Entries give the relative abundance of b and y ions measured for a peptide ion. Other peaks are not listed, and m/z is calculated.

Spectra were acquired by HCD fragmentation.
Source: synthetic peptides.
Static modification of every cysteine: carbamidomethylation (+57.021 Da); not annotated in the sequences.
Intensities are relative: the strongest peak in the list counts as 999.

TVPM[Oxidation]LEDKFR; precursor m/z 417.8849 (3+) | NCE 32
175.1190 = 902 [y1], 201.1234 = 309 [b2], 322.1874 = 103 [y2], 404.2216 = 83 [y6 2+], 450.2823 = 261 [y3], 477.7393 = 115 [y7 2+], 526.2657 = 999 [y8 2+], 565.3093 = 119 [y4], 694.3519 = 178 [y5], 807.4359 = 410 [y6]
954.4713 = 67 [y7]

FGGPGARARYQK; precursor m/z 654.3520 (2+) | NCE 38
147.1128 = 849 [y1], 205.0972 = 999 [b2], 262.1186 = 476 [b3], 435.7383 = 908 [b9 2+], 438.2347 = 267 [y3], 517.2700 = 668 [b10 2+], 552.3071 = 263 [y10 2+], 580.8178 = 310 [y11 2+], 581.2993 = 701 [b11 2+], 643.3311 = 210 [b7]
665.3729 = 517 [y5]

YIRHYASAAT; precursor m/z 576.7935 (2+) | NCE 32
120.0655 = 211 [y1], 191.1026 = 151 [y2], 262.1397 = 6 [y3], 277.1547 = 19 [b2], 349.1718 = 13 [y4], 367.1927 = 245 [b5 2+], 402.7112 = 547 [b6 2+], 420.2089 = 9 [y5], 433.2558 = 106 [b3], 438.7198 = 4 [y8 2+]
446.2272 = 999 [b7 2+], 481.7458 = 698 [b8 2+], 517.2643 = 270 [b9 2+], 570.3147 = 271 [b4], 720.3311 = 8 [y7], 733.3780 = 138 [b5], 804.4152 = 175 [b6], 876.4323 = 58 [y8], 891.4471 = 117 [b7], 962.4843 = 214 [b8]
989.5163 = 8 [y9], 1033.5214 = 77 [b9]

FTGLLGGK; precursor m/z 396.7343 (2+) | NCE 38
147.1128 = 591 [y1], 204.1343 = 344 [y2], 249.1234 = 102 [b2], 261.1557 = 999 [y3], 374.2398 = 554 [y4], 487.3239 = 160 [y5], 544.3453 = 399 [y6], 645.3930 = 211 [y7]

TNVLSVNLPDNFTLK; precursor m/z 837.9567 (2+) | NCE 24
147.1128 = 134 [y1], 216.0979 = 442 [b2], 260.1969 = 93 [y2], 315.1663 = 680 [b3], 361.2445 = 62 [y3], 428.2504 = 266 [b4], 515.2824 = 88 [b5], 680.8772 = 58 [y12 2+], 728.3937 = 149 [b7], 787.4329 = 81 [y14 2+]
834.4356 = 999 [y7], 841.4778 = 181 [b8], 947.5197 = 202 [y8], 1061.5626 = 451 [y9], 1160.6310 = 129 [y10], 1247.6631 = 371 [y11], 1360.7471 = 179 [y12]

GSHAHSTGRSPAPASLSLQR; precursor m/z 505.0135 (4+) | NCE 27
175.1190 = 26 [y1], 245.6115 = 22 [b5 2+], 252.1505 = 68 [y4 2+], 282.1197 = 34 [b3], 303.1775 = 124 [y2], 308.6925 = 83 [y5 2+], 352.2085 = 36 [y6 2+], 353.1568 = 44 [b4], 382.8515 = 123 [b12 3+], 415.2024 = 71 [b13 3+]
416.2616 = 237 [y3], 436.2534 = 99 [y8 2+], 438.8814 = 111 [b14 3+], 467.8921 = 122 [b15 3+], 503.2936 = 999 [y4], 534.5975 = 31 [b17 3+], 573.7736 = 935 [b12 2+], 616.3777 = 200 [y5], 622.3000 = 40 [b13 2+], 657.8185 = 379 [b14 2+]
670.3757 = 39 [y13 2+], 701.3345 = 575 [b15 2+], 703.4097 = 329 [y6], 720.8995 = 31 [y14 2+], 757.8766 = 69 [b16 2+], 774.4468 = 85 [y7], 801.3926 = 50 [b17 2+]